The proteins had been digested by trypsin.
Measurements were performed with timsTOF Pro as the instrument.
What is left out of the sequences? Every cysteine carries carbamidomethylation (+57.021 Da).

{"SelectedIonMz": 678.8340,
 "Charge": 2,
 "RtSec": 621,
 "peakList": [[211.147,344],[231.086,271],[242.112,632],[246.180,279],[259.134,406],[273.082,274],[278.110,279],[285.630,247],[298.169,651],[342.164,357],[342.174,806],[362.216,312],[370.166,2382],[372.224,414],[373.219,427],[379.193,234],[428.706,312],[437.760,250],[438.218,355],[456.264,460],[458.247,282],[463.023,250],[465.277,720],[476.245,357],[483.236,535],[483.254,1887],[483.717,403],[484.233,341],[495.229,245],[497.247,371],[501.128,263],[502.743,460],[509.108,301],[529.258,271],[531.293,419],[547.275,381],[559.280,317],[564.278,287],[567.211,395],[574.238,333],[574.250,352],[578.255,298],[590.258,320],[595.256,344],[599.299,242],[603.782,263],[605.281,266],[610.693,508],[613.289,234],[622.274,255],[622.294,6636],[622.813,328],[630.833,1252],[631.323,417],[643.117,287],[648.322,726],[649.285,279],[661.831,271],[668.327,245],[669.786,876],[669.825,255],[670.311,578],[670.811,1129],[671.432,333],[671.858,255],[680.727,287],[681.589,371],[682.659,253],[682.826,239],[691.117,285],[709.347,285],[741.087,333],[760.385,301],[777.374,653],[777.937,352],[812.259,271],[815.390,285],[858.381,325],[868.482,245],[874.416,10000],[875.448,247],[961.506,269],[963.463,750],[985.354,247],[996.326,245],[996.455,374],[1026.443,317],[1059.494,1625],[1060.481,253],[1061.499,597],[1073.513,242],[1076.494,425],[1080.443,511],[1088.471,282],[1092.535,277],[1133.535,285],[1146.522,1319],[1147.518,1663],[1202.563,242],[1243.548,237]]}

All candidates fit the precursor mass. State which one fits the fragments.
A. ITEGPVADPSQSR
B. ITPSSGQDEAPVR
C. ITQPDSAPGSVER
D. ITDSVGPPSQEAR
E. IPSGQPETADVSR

E, namely IPSGQPETADVSR.

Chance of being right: 99%
Peaks accounted for: 874.42: y8, 622.29: y12^2, 370.17: int(PSGQ), 483.25: b5, 1147.52: y11 iso1, 1059.49: y10, 1146.52: y11, 648.32: y6, 777.37: y7, 298.17: b3, 242.11: int(PSG), 670.31: precursor-NH3^2, 547.28: y5, 996.46: b10, 476.25: y4, 211.15: b2, 428.71: y8-H2O^2, 709.35: b7, 529.26: y5-H2O, 669.83: precursor-H2O^2, 613.29: y12-H2O^2